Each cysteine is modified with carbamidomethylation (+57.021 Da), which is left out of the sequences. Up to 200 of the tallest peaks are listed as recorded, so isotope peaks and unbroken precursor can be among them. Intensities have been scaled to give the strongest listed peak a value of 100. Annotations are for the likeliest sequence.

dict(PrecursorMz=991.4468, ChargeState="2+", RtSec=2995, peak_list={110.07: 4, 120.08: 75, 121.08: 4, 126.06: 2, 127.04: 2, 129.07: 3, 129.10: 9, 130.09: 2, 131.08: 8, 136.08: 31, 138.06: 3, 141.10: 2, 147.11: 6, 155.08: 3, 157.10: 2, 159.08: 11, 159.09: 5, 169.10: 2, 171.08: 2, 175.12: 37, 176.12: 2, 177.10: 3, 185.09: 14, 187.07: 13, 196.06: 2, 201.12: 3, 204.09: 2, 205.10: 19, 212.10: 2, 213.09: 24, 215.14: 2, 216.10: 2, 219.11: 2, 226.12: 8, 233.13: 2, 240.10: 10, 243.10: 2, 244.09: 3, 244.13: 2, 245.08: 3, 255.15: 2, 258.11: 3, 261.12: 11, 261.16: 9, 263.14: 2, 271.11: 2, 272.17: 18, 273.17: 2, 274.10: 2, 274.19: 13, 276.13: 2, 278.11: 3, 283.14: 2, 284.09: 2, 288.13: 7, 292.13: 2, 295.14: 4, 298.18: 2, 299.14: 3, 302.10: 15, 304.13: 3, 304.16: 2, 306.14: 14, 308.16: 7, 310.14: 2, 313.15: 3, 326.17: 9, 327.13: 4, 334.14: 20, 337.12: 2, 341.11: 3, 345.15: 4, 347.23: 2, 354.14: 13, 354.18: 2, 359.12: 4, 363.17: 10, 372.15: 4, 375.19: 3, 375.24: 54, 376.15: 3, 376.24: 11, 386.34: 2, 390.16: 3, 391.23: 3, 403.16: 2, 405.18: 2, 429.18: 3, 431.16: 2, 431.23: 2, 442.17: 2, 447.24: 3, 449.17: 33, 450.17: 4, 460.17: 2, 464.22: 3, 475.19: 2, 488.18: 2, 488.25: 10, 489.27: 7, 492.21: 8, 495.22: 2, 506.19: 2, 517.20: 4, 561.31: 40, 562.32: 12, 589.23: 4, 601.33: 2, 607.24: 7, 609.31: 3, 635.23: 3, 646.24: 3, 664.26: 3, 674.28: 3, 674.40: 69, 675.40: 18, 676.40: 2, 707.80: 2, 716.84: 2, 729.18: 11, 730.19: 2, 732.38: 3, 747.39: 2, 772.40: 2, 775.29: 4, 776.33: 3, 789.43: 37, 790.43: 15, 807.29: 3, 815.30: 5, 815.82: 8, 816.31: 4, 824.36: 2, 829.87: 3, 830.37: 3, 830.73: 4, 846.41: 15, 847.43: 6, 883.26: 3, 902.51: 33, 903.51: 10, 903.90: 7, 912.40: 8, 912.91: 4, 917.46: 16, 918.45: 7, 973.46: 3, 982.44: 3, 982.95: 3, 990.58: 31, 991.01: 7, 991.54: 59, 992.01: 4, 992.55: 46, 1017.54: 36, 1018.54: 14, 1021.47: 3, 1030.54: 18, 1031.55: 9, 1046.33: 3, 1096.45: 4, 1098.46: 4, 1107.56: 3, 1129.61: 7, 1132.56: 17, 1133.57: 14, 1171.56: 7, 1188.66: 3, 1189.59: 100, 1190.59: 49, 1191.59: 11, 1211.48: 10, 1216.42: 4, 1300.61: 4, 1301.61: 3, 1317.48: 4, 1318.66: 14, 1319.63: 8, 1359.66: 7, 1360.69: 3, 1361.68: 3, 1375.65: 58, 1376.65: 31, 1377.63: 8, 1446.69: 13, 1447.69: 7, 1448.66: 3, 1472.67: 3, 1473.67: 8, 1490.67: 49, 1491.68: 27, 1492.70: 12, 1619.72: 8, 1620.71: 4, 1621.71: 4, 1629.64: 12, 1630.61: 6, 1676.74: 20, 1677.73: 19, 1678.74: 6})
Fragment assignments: 175.12 (y1 +R), 274.19 (y2 +V), 375.24 (y3 +T), 561.31 (y4 +W), 674.40 (y5 +L), 789.43 (y6 +D), 902.51 (y7 +L), 1017.54 (y8 +D), 1132.56 (y9 +D), 1189.59 (y10 +G), 1375.65 (y12 +GE), 1490.67 (y13 +D), 1619.72 (y14 +E), 1676.74 (y15 +G), 912.40 (y16++ +F), 159.08 (b2 +SA), 306.14 (b3 +F), 363.17 (b4 +G), 492.21 (b5 +E), 607.24 (b6 +D), 664.26 (b7 +G), 772.40 (y6-NH3), 1300.61 (y11-H2O), 1472.67 (y13-H2O), 829.87 (y15-H2O++), 903.90 (y16-NH3++), 288.13 (b3-H2O), 345.15 (b4-H2O), 589.23 (b6-H2O), 646.24 (b7-H2O), 775.29 (b8-H2O), 131.08 (a2), 464.22 (a5), 982.44 (prec-H2O++), 177.10 (internal-FG-CO), 187.07 (internal-GE), 201.12 (internal-TV), 205.10 (internal-FG), 219.11 (internal-AF), 244.09 (internal-GEG), 245.08 (internal-ED), 276.13 (internal-AFG), 284.09 (internal-GED-H2O), 302.10 (internal-GED), 334.14 (internal-FGE), 359.12 (internal-GEDG), 405.18 (internal-AFGE), 449.17 (internal-FGED), 120.08 (imm. F), 159.09 (imm. W), 121.08 (imm. F isotope), 176.12 (y1 isotope), 376.24 (y3 isotope), 450.17 (internal-FGED isotope), 562.32 (y4 isotope), 675.40 (y5 isotope), 676.40 (y5 2nd isotope), 790.43 (y6 isotope), 830.37 (y15-H2O++ isotope), 903.51 (y7 isotope), 912.91 (y16++ isotope), 982.95 (prec-H2O++ isotope), 1018.54 (y8 isotope), 1133.57 (y9 isotope), 1190.59 (y10 isotope), 1191.59 (y10 2nd isotope), 1301.61 (y11-H2O isotope), 1376.65 (y12 isotope), 1491.68 (y13 isotope), 1677.73 (y15 isotope), 1678.74 (y15 2nd isotope)
Assignment: SAFGEDGEGDDLDLWTVR
Confidence: 99%
Modified residues: none | Chemical formula: C85H124N22O33 | Calculated mass: 1980.8701 Da | Explained intensity: 60% | Cleavages seen: 16 of 17 | Stretches of unproven order: S1-A2

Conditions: Organism: Homo sapiens. Fragmented using HCD.